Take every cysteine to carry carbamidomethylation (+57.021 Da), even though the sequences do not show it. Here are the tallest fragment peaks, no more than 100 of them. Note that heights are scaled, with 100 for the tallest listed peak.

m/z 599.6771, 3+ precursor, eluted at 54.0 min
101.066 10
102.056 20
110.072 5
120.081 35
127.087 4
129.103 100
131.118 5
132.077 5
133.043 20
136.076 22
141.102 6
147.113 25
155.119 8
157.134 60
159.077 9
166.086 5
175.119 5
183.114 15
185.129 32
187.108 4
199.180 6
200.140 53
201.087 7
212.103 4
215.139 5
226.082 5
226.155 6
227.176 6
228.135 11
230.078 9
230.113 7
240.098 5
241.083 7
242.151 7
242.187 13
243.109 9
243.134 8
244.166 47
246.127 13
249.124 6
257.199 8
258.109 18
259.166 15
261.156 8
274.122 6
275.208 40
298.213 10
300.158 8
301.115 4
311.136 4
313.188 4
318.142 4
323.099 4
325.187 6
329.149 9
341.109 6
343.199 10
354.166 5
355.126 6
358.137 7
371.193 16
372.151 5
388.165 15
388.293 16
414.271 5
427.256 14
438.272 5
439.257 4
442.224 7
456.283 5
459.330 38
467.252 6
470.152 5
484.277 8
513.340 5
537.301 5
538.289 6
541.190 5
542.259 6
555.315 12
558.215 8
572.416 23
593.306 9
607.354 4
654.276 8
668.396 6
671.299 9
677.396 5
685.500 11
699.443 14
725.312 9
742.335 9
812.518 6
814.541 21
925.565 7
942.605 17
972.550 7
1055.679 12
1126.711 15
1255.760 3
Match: LADNQEALQELIAIKK, very strong, 99%
Chemical formula: C79H137N21O26
Theoretical neutral mass: 1796.0044 Da
Precursor mass error: +2.8 ppm
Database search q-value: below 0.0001
Source protein: Alpha-1,4 glucan phosphorylase (HMPREF9195_00355, A0AA87NN68)
Residues: 500-515
Annotation: 102.056 -> immonium E; 129.103 -> y(1)-H2O; 147.113 -> y(1); 157.134 -> a(2); 185.129 -> b(2); 257.199 -> y(2)-H2O; 275.208 -> y(2); 298.213 -> internal LIA; 300.158 -> b(3); 301.115 -> internal ADN; 311.136 -> internal QEA-H2O; 313.188 -> internal ALQ; 329.149 -> internal QEA; 358.137 -> internal DNQ; 371.193 -> internal LQE; 372.151 -> internal NQE; 388.293 -> y(3); 427.256 -> internal ELIA; 459.330 -> y(4); 484.277 -> internal LQEL; 542.259 -> b(5); 572.416 -> y(5); 654.276 -> b(6)-NH3; 671.299 -> b(6); 685.500 -> y(6); 725.312 -> b(7)-NH3; 742.335 -> b(7); 814.541 -> y(7); 925.565 -> y(8)-NH3; 942.605 -> y(8); 1055.679 -> y(9); 1126.711 -> y(10); 1255.760 -> y(11)
Likely co-fragmented peptide: NLCISVVGIPK, charge 2, m/z 600.35; its peaks: 228.135 -> b(2); 244.166 -> y(2); 388.165 -> b(3); 414.271 -> y(4); 513.340 -> y(5); 699.443 -> y(7); 972.550 -> y(9)

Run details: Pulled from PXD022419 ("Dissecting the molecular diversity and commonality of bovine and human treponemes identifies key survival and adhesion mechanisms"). Sample conditions: material: cell pellet. The enzyme used for digestion was trypsin. Acquisition was done on Q Exactive.